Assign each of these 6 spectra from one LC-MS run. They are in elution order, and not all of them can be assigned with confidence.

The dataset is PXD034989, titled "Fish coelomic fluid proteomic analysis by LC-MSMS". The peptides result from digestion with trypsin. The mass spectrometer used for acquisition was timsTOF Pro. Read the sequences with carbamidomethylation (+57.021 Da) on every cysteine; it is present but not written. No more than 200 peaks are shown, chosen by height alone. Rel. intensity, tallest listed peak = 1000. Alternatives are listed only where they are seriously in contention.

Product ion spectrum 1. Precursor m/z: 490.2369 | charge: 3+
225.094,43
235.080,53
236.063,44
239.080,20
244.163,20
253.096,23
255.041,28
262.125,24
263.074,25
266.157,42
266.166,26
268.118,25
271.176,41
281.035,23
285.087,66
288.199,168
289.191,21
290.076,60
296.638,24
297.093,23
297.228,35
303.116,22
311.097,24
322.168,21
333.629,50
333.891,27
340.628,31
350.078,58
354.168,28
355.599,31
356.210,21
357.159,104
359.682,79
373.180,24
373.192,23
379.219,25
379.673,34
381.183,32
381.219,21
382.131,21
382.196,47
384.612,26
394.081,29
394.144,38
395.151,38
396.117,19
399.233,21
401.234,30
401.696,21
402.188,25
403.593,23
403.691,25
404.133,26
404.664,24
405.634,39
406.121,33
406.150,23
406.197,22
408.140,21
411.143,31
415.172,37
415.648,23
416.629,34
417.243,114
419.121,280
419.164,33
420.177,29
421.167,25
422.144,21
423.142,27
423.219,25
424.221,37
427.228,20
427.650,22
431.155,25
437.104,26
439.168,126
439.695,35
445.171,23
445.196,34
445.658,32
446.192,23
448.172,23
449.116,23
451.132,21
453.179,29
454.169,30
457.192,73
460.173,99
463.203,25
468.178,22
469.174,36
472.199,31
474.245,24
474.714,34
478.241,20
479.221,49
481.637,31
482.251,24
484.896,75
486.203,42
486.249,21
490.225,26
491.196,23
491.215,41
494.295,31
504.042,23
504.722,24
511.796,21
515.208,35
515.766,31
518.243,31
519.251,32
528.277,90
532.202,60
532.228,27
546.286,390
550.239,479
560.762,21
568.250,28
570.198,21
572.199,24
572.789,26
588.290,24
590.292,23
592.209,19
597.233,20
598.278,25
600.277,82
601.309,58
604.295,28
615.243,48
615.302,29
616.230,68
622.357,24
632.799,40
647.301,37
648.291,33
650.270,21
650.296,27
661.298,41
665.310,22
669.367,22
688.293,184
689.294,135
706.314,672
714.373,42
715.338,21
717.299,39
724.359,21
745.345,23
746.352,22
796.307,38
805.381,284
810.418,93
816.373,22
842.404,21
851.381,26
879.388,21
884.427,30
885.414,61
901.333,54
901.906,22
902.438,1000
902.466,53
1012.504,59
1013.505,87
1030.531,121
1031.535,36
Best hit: WDHKPVCEEIR
Probability: 0.99
Peak labels: 288.199 y2 | 417.243 y3 | 546.286 y4 | 706.314 y5 | 805.381 y6 | 902.438 y7 | 1030.531 y8 | 515.766 y8++ | 439.168 b3 | 382.196 b6++ | 271.176 y2-NH3 | 399.233 y3-H2O | 528.277 y4-H2O | 688.293 y5-H2O | 884.427 y7-H2O | 885.414 y7-NH3 | 1012.504 y8-H2O | 1013.505 y8-NH3 | 632.799 y10-H2O++ | 421.167 b3-H2O | 550.239 b4-NH3 | 373.192 b6-H2O++ | 266.157 internal-HK | 357.159 internal-PVC | 381.183 internal-DHK | 419.121 internal-CEE | 478.241 internal-DHKP | 532.202 internal-CEEI | 615.243 internal-PVCEE | 689.294 y5-H2O isotope | 1031.535 y8 isotope

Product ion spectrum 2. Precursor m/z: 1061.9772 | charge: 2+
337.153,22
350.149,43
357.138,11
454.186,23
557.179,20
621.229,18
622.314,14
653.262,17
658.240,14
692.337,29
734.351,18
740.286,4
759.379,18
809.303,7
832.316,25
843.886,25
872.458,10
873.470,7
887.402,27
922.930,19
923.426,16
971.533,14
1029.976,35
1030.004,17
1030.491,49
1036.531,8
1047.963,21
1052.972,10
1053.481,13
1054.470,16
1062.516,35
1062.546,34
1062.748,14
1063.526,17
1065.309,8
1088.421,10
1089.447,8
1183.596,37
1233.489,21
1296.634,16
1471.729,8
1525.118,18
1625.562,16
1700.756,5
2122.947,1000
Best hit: FMASTDSSNFYLHM[+15.9949]SQLK
Probability: 0.90
Peak labels: 622.314 y5 | 759.379 y6 | 872.458 y7 | 1296.634 y10 | 692.337 y11++ | 843.886 y14++ | 887.402 y15++ | 922.930 y16++ | 350.149 b3 | 653.262 b6 | 740.286 b7 | 1088.421 b10 | 809.303 b8-H2O | 1233.489 b11-H2O | 1029.976 precursor-CH4SO++ | 1052.972 precursor-H2O++ | 2122.947 precursor | 923.426 y16++ isotope | 1053.481 precursor-H2O++ isotope

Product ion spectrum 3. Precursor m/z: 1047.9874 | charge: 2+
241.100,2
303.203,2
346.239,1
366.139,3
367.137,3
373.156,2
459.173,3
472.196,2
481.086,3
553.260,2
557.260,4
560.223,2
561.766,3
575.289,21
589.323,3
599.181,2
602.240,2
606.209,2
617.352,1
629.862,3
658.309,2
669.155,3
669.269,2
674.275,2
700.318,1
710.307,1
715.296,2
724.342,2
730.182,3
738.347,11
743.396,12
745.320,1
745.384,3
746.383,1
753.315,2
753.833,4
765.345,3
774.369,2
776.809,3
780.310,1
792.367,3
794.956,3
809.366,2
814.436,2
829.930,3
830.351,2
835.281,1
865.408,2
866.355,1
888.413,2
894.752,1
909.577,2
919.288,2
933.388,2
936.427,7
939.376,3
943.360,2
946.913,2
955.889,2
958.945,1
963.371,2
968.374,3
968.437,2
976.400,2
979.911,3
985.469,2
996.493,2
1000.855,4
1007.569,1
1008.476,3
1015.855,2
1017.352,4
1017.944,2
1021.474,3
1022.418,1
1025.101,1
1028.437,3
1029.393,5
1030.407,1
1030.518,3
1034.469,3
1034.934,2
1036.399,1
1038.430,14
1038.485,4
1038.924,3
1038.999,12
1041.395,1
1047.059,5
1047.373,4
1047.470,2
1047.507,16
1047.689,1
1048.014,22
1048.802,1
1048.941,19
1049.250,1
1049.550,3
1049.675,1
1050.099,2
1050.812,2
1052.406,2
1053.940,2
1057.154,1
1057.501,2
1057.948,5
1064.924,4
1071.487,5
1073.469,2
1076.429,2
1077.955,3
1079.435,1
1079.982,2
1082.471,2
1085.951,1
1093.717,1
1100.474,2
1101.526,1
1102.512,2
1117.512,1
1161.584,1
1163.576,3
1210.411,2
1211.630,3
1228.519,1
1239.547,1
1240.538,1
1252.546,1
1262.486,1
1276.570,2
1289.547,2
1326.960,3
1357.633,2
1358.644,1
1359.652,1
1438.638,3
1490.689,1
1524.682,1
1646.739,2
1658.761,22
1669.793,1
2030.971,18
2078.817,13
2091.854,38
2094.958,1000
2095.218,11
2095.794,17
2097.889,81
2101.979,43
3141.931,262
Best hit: [-17.0265]-QLPDGSFKEDSAVGSSGM[+15.9949]VGK
Probability: 0.60
Next best: another sequence or form - 0.40
Peak labels: 303.203 y3 | 738.347 y8 | 1239.547 y13 | 1658.761 y17 | 985.469 b9 | 1100.474 b10 | 1357.633 b13 | 792.367 y16-H2O++ | 710.307 b7-H2O | 968.437 b9-NH3 | 1082.471 b10-H2O | 1240.538 b12-H2O | 1038.999 precursor-H2O++ | 2094.958 precursor | 1358.644 b13 isotope | 1359.652 b13 2nd isotope

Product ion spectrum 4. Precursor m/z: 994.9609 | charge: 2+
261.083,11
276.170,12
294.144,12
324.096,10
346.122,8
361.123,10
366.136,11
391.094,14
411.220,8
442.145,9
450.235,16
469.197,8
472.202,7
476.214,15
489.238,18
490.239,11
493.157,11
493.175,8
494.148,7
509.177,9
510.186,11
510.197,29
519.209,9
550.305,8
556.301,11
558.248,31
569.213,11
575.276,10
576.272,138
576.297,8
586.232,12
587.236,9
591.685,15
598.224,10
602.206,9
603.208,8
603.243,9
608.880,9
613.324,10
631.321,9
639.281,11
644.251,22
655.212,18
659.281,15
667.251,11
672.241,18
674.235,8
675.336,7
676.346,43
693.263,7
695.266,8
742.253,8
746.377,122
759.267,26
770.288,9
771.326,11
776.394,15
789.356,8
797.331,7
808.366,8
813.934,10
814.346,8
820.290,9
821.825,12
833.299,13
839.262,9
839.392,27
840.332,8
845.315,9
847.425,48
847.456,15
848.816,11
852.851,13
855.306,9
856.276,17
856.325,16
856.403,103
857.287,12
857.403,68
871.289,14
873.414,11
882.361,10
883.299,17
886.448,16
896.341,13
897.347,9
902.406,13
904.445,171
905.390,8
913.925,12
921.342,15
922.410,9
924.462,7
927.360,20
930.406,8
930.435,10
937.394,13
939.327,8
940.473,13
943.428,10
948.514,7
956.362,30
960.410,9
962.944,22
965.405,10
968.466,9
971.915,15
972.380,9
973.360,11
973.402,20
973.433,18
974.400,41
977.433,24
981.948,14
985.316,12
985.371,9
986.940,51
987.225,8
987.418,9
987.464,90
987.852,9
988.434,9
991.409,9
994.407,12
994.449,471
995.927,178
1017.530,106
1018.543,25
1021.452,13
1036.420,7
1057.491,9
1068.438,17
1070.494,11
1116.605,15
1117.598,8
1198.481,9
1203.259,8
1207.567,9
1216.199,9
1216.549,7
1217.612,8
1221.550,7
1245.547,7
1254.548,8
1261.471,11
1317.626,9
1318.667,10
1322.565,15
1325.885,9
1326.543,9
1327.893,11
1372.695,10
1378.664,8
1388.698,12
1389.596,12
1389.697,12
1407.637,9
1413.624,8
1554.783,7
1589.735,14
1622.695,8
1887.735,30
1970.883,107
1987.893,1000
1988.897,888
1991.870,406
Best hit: YNCYASNVLGTAVSNEAR
Probability: 0.99
Peak labels: 489.238 y4 | 576.272 y5 | 675.336 y6 | 746.377 y7 | 847.425 y8 | 904.445 y9 | 1017.530 y10 | 1116.605 y11 | 1388.698 y14 | 776.394 y15++ | 856.403 y16++ | 672.241 b5 | 759.267 b6 | 972.380 b8 | 1413.624 b13 | 261.083 b2-NH3 | 655.212 b5-NH3 | 742.253 b6-NH3 | 855.306 b7-H2O | 1068.438 b9-NH3 | 644.251 a5 | 1988.897 precursor | 509.177 internal-NCYA | 490.239 y4 isotope | 1117.598 y11 isotope | 1389.697 y14 isotope

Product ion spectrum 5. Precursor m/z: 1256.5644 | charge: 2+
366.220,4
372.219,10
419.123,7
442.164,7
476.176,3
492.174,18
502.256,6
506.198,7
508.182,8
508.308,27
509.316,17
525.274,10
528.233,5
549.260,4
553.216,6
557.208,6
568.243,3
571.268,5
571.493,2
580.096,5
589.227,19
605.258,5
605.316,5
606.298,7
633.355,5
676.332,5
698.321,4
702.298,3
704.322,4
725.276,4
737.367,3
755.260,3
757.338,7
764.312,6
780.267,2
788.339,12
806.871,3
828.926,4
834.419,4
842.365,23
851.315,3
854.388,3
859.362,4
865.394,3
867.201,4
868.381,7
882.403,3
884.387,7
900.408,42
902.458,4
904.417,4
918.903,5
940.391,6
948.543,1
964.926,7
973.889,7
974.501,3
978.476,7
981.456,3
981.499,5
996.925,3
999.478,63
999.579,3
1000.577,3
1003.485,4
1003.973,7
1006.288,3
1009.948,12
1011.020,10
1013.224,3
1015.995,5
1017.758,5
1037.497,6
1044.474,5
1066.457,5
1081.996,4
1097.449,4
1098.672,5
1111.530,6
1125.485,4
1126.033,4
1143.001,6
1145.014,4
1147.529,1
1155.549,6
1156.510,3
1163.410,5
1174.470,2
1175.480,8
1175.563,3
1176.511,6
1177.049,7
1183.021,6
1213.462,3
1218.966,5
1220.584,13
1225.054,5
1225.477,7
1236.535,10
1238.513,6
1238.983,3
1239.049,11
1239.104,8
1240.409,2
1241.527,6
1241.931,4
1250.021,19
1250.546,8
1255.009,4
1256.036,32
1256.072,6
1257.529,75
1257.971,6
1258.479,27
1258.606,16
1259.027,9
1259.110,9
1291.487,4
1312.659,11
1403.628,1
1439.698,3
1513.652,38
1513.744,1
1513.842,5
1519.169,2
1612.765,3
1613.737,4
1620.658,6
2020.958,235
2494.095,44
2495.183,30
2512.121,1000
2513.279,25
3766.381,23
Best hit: CTTEPPTIVPELTCASGEGSSYR
Probability: 0.60
Next best: another sequence or form - 0.40
Peak labels: 842.365 y8 | 1174.470 y11 | 1513.652 y14 | 757.338 y14++ | 806.871 y15++ | 2020.958 y19 | 1126.033 y21++ | 492.174 b4 | 589.227 b5 | 900.408 b8 | 999.478 b9 | 1439.698 b13 | 882.403 b8-H2O | 2512.121 precursor | 508.308 internal-PPTIV | 509.316 internal-PPTIV isotope

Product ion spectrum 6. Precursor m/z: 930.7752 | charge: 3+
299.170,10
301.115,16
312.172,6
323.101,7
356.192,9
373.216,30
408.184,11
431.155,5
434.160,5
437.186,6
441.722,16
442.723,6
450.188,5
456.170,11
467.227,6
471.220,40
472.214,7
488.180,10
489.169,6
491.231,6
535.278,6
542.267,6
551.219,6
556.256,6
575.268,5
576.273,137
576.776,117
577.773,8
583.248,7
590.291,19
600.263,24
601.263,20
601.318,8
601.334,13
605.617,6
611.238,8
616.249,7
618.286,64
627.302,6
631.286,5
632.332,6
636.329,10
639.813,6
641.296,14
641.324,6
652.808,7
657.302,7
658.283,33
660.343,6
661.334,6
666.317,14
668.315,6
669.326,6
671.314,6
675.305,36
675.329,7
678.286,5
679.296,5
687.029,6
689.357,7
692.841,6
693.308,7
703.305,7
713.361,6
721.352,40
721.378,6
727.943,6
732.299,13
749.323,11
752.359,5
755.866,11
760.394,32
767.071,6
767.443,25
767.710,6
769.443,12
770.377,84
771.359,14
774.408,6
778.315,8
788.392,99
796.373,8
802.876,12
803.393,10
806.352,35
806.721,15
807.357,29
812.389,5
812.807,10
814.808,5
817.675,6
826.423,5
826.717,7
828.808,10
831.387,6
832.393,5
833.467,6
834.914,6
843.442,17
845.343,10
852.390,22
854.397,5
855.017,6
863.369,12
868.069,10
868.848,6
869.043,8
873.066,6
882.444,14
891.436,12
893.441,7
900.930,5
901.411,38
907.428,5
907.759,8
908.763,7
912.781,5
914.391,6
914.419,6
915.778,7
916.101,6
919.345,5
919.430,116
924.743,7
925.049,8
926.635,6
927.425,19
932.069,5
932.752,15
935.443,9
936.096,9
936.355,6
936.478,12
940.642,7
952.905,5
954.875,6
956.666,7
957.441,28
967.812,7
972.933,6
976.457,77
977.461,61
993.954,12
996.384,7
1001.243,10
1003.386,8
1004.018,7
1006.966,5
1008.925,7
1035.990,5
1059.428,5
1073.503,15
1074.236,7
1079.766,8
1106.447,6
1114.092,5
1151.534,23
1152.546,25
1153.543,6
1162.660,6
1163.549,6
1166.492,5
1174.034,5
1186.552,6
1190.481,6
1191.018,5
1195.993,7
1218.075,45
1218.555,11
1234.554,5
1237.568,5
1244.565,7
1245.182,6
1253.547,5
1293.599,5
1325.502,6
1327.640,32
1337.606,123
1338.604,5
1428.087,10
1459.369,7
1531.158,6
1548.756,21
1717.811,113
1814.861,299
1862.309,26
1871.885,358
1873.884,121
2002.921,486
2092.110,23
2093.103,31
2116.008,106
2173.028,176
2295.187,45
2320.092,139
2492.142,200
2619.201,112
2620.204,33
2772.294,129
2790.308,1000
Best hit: GLQGDFGIMGPP[+15.9949]GPIGEPGDSGHLDTPR
Probability: 0.95
Peak labels: 373.216 y3 | 601.334 y5 | 882.444 y8 | 441.722 y8++ | 1151.534 y11 | 576.273 y11++ | 1337.606 y13 | 802.876 y16++ | 1717.811 y17 | 1814.861 y18 | 1871.885 y19 | 2002.921 y20 | 2116.008 y21 | 2173.028 y22 | 2320.092 y23 | 1218.075 y24++ | 2492.142 y25 | 831.387 y25+++ | 299.170 b3 | 356.192 b4 | 471.220 b5 | 618.286 b6 | 675.305 b7 | 788.392 b8 | 919.430 b9 | 976.457 b10 | 1073.503 b11 | 1186.552 b12 | 721.352 y6-NH3 | 1237.568 y25-H2O++ | 657.302 b7-H2O | 658.283 b7-NH3 | 770.377 b8-H2O | 771.359 b8-NH3 | 901.411 b9-H2O | 590.291 a6 | 760.394 a8 | 891.436 a9 | 2790.308 precursor | 301.115 internal-QGD | 467.227 internal-HLDT | 551.219 internal-PGDSGH | 576.776 y11++ isotope | 977.461 b10 isotope | 1152.546 y11 isotope | 1153.543 y11 2nd isotope | 1338.604 y13 isotope